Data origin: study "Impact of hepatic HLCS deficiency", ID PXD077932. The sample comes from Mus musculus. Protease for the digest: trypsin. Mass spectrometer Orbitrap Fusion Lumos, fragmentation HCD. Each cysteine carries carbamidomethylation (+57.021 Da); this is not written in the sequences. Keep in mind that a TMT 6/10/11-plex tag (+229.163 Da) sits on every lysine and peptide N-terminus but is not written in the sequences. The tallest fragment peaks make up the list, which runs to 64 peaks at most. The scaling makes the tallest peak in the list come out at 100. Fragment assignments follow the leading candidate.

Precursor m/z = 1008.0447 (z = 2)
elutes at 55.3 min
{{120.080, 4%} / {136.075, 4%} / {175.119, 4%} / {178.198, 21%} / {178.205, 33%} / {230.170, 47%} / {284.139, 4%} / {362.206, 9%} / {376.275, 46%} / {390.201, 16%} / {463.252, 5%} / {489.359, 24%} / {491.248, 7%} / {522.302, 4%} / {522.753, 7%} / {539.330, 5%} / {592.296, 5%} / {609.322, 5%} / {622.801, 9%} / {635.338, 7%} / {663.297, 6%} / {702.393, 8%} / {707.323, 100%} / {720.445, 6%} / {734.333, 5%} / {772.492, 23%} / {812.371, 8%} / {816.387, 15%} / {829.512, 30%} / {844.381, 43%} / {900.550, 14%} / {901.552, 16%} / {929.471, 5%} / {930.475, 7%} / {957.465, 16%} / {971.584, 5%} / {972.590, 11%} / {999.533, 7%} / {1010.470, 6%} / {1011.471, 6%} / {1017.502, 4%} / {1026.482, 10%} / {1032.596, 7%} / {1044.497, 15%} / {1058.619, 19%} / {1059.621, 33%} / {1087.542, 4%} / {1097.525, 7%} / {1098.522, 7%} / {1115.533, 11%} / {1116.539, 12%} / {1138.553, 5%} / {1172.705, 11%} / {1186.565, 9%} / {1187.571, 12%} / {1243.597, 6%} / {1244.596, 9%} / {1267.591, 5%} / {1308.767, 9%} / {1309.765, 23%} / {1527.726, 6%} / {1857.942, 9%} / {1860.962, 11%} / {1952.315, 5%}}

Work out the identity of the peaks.
230.17: intact tag
284.14: int(PW)
362.21: a1
376.28: y1
390.20: b1
463.25: a2
489.36: y2
491.25: b2
522.75: b7++
592.30: b3
707.32: b4
772.49: y4
816.39: a5
829.51: y5
844.38: b5
900.55: y6
929.47: a6
957.47: b6
971.58: y7
999.53: precursor-NH3++
1026.48: b7-H2O
1044.50: b7
1058.62: y8
1087.54: a8
1097.53: b8-H2O
1098.52: b8-H2O iso1
1115.53: b8
1116.54: b8 iso1
1186.57: b9
1187.57: b9 iso1
1243.60: b10
1308.77: y10

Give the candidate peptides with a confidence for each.
CTTDHISAAGPWLK [confident, 99%]

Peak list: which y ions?
y1, y2, y4, y5, y6, y7, y8 and y10.

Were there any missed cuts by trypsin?
Zero.

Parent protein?
Aconitate hydratase, mitochondrial (Aco2, Q99KI0), residues 592 to 605.

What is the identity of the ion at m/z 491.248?
m/z 491.248 is identified as b2, representing the first 2 residues (CT), charge 1+.